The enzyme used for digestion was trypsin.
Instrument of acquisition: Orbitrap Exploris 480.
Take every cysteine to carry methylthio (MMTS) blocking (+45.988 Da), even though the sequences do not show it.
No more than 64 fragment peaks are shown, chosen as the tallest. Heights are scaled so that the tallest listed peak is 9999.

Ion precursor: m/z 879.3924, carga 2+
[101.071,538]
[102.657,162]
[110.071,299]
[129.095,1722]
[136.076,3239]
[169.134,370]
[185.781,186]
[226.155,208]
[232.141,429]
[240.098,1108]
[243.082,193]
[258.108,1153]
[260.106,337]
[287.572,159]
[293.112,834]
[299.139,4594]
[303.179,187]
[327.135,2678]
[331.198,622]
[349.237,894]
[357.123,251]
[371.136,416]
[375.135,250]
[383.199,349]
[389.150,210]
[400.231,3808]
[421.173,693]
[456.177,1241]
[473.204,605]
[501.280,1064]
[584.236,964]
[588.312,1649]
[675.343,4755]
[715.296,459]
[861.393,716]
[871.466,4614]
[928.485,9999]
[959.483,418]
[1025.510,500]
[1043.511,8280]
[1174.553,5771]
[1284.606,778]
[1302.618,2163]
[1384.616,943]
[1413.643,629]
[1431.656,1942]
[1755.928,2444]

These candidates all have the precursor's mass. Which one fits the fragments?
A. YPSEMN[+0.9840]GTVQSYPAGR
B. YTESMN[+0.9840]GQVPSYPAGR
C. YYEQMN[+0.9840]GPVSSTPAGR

C fits best.

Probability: 99%
Peaks accounted for:
- 232.141: y2
- 303.179: y3
- 400.231: y4
- 501.280: y5
- 588.312: y6
- 675.343: y7
- 871.466: y9
- 928.485: y10
- 1043.511: y11
- 1174.553: y12
- 1302.618: y13
- 1431.656: y14
- 327.135: b2
- 456.177: b3
- 584.236: b4
- 1025.510: y11-H2O
- 1284.606: y13-H2O
- 1413.643: y14-H2O
- 299.139: a2
- 240.098: internal EQ-H2O
- 258.108: internal EQ
- 260.106: internal QM
- 293.112: internal YE
- 371.136: internal EQM-H2O
- 375.135: internal QMN[+0.9840]
- 389.150: internal EQM
- 421.173: internal YEQ
- 101.071: Imm-Q
- 136.076: Imm-Y